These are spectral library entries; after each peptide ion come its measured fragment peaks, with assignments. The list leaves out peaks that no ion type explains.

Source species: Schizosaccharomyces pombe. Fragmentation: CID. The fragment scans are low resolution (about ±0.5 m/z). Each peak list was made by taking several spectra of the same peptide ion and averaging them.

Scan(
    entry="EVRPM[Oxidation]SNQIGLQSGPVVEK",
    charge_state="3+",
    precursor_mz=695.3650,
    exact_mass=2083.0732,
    mass_to_charge=[276.10,479.10,507.40,536.60,621.70,628.40,629.50,685.30,715.50,729.10,748.60,843.50,855.50,905.20,1013.50,1014.60,1053.60,1071.70],
    int=[10,41,19,71,42,67,36,60,66,100,44,31,46,34,48,23,8,13],
    label=["y2","y9++","y10++","b9++","b11++","y6","y6 M+1","b12++ or y13++","y7","b13++","b14-H2O++","y8","b16++","b17++","y10","y10 M+1","b9-H2O","b9"]
)
Estimated probability: 99%

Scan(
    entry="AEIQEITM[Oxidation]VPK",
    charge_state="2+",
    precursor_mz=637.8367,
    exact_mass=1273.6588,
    mass_to_charge=[226.20,244.20,314.20,343.30,442.30,472.30,481.40,490.30,537.90,553.20,571.40,591.30,592.40,602.50,628.70,666.40,684.30,704.40,705.40,767.30,785.40,833.40,834.40,932.40,933.40,944.50,961.40,962.50,1013.50,1031.50,1032.50,1074.60,1128.60],
    int=[8,35,9,31,6,16,11,25,64,5,17,72,10,13,46,9,25,39,7,7,11,60,12,41,10,5,38,11,9,100,29,9,7],
    label=["y2-H2O","y2","b3","y3","b4","y4-H2O","y8++","y4","y9++","b5-H2O","b5","y5","y5 M+1","y10++","precursor-H2O++","b6-H2O","b6","y6","y6 M+1","b7-H2O","b7","y7","y7 M+1","b8","b8 M+1","y8-NH3","y8","y8 M+1","b9-H2O","b9","b9 M+1","y9","b10"]
)
Estimated probability: 99%